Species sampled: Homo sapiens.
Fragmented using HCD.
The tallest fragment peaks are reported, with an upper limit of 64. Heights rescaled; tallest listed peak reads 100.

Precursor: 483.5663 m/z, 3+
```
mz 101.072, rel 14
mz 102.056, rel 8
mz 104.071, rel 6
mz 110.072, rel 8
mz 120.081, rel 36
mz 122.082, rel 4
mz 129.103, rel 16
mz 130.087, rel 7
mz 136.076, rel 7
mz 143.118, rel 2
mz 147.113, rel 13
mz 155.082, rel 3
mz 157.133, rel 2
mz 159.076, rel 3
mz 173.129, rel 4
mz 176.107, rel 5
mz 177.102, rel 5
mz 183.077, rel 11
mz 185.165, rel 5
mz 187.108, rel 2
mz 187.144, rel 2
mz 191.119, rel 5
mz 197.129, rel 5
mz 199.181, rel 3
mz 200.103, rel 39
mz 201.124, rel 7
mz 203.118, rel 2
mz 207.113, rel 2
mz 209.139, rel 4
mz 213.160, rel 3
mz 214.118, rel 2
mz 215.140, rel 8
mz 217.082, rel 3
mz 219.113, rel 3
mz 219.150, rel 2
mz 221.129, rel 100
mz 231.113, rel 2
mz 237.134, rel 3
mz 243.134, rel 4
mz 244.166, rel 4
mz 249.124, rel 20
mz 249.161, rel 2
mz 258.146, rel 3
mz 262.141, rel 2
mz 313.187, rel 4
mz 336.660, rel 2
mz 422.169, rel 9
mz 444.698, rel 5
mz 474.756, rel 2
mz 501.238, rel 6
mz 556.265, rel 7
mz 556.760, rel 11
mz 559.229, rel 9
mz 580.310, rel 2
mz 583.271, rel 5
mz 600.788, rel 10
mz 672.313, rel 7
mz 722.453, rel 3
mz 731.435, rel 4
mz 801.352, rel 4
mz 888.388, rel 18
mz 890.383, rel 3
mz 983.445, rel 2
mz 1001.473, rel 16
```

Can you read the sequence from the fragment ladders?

Neutral precursor mass: 1447.677 Da, from m/z 483.5663 at charge 3+.

y series from the C-terminal end, starting value H2O + H+ (19.018):
y1 147.113: +128.095 = K
y2 262.141: +115.028 = D
y3 422.169: +160.028 = C(+57.02)
y4 559.229: +137.060 = H
y5 672.313: +113.084 = L/I
y6 801.352: +129.039 = E
y7 888.388: +87.036 = S
y8 1001.473: +113.085 = L/I
Remaining mass between the last y ion and MH+: 447.21 = an open gap

So far the sequence reads <gap 447.21>LSELHC[Carbamidomethyl]DK, with masses in place of the unread parts. Read L as L or I.

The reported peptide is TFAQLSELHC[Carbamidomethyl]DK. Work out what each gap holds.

447.21 = TFAQ (calculated 447.212)
The peptide's calculated mass is 1447.677 Da.

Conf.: near certain, 99%
Peak assignments: 101.07 -> immonium Q, 102.06 -> immonium E, 110.07 -> immonium H, 120.08 -> immonium F, 129.10 -> y1-H2O, 130.09 -> y1-NH3, 147.11 -> y1, 173.13 -> internal LS-CO, 191.12 -> internal FA-CO, 200.10 -> internal AQ, 201.12 -> internal LS, 215.14 -> internal EL-CO, 217.08 -> internal SE, 219.11 -> internal FA, 221.13 -> a2, 231.11 -> b2-H2O, 243.13 -> internal EL, 249.12 -> b2, 262.14 -> y2, 313.19 -> internal AQL, 336.66 -> y5^2, 422.17 -> y3, 444.70 -> y7^2, 501.24 -> y8^2, 556.27 -> y9-H2O^2, 556.76 -> y9-NH3^2, 559.23 -> y4, 600.79 -> y10^2, 672.31 -> y5, 801.35 -> y6, 888.39 -> y7, 1001.47 -> y8